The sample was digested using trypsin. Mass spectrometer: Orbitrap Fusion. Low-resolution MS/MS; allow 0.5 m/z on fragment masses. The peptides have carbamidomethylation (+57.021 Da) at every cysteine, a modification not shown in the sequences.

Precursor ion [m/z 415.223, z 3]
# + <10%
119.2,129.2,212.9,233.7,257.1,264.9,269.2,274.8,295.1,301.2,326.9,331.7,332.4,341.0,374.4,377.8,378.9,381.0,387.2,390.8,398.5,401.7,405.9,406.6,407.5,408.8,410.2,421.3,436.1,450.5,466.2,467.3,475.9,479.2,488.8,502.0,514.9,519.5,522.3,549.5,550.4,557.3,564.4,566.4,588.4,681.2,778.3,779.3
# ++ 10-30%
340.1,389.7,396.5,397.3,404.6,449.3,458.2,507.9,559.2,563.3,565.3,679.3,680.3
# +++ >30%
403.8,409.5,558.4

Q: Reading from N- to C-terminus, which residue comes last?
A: R, arginine.

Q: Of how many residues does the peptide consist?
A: 10 residues in total.

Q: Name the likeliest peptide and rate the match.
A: KTVHVNENFR
Confidence: confident, 99%

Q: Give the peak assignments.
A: y6 778.3 | y6(2+) 389.7 | y7(2+) 458.2 | y8(2+) 507.9 | y9(2+) 558.4 | b4 466.2 | b7(2+) 404.6 | a3 301.2 | y5(2+) or b6(2+) 340.1 | b4-NH3 or y7-H2O(2+) 449.3 | b5 or y4 565.3 | y5 or b6 679.3 | parent-H2O(3+) 409.5

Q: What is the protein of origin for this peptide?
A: Thylakoid lumenal protein TL20.3, chloroplastic (KP509_20G040100, A0A8T2SHX8), residues 132 to 141.

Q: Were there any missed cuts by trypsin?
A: After K1; 1 in total.

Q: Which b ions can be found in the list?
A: b4 and b7.